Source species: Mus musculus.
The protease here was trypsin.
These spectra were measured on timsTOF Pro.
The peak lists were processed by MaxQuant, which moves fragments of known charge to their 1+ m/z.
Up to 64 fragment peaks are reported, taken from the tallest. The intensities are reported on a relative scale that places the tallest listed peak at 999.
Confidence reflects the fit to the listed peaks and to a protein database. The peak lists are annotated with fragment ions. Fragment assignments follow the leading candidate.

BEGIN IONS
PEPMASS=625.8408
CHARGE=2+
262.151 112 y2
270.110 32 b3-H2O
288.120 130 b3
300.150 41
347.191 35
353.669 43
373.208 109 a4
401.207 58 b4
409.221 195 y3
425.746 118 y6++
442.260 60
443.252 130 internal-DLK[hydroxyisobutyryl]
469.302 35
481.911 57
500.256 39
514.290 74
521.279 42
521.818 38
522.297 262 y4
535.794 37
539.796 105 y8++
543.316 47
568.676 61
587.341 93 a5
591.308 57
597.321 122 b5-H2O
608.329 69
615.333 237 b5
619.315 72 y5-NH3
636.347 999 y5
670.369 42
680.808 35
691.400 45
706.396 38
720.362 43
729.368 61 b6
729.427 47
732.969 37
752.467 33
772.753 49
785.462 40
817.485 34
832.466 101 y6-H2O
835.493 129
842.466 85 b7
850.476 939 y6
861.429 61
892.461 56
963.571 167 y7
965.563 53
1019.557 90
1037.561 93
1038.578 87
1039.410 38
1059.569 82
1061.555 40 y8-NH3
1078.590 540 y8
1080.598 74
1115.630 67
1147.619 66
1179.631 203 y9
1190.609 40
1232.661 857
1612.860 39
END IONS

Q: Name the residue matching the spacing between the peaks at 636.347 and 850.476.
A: Subtraction gives 214.129, which matches the residue mass of lysine (K) with hydroxyisobutyrylation (214.132).

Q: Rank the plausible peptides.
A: ATDLK[hydroxyisobutyryl]NLFSR
Estimated confidence: 90%

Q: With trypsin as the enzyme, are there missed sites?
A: No missed cleavages.

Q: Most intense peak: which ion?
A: m/z 636.347 is due to y5, that is, the last 5 residues (NLFSR), charge 1+.

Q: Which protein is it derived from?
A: Scaffold attachment factor B1 (Safb, D3YXK2), residues 441 to 450.